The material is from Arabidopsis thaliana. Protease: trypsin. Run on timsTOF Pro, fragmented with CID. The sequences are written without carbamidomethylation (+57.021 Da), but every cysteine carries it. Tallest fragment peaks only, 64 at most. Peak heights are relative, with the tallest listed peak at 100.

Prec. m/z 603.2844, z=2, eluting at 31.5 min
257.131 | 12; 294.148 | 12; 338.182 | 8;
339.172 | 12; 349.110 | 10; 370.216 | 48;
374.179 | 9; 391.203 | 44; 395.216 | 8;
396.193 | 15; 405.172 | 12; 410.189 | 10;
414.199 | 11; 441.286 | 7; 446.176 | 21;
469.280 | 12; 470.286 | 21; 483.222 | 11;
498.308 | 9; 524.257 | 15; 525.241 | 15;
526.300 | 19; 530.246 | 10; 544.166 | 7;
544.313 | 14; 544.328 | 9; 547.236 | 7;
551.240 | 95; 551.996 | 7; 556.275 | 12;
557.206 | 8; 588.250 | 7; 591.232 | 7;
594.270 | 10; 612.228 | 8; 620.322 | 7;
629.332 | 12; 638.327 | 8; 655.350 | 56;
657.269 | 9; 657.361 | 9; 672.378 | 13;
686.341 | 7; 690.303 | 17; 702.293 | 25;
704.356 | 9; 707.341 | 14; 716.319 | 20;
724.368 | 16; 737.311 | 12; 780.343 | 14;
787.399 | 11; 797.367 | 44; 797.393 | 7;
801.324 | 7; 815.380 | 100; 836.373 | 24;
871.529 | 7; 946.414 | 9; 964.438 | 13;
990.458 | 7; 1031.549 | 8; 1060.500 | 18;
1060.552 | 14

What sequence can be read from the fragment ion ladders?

The precursor ion at m/z 603.2844 carries charge 2+, so its neutral mass is 1204.554 Da.

The y ions, taken from the C-terminus, build up from water plus a proton (19.018):
y2 294.148: +275.130 = a gap that could be F + Q, or K + M(+15.99)
y3 391.203: +97.055 = P
y4 551.240: +160.037 = C(+57.02)
y ion 737.311: +186.071 = a gap that could be W, or A + D, or E + G
y ion 836.373: +99.062 = V
y ion 964.438: +128.065 = Q
From the last y ion up to MH+: 241.12 = a gap that could be L/I + Q

b ladder from the N-terminus, baseline proton = 1.007:
b ion 370.216: +369.209 = a stretch that the mass alone does not identify
b ion 469.280: +99.064 = V
b ion 526.300: +57.020 = G
b ion 655.350: +129.050 = E
b ion 815.380: +160.030 = C(+57.02)
Last b -> MH+ - H2O (whole peptide): 372.17 = tentatively W + W

Partial sequence: [gap 241.12]QVGECP[gap 275.130].

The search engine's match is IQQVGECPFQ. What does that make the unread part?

Gap 241.12 -> IQ (241.143)
Gap 275.130 -> FQ (275.127)
Total: 1204.555 Da calculated, 1204.554 Da from the precursor.

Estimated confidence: 0.99
Matched peaks:
y2 +FQ: 294.148
y3 +P: 391.203
y4 +C: 551.240
y6 +GE: 737.311
y7 +V: 836.373
y8 +Q: 964.438
b3 +IQQ: 370.216
b4 +V: 469.280
b5 +G: 526.300
b6 +E: 655.350
b7 +C: 815.380
y3-NH3: 374.179
y8-H2O: 946.414
b6-NH3: 638.327
b7-H2O: 797.367
a4: 441.286
a5: 498.308
int VGEC: 446.176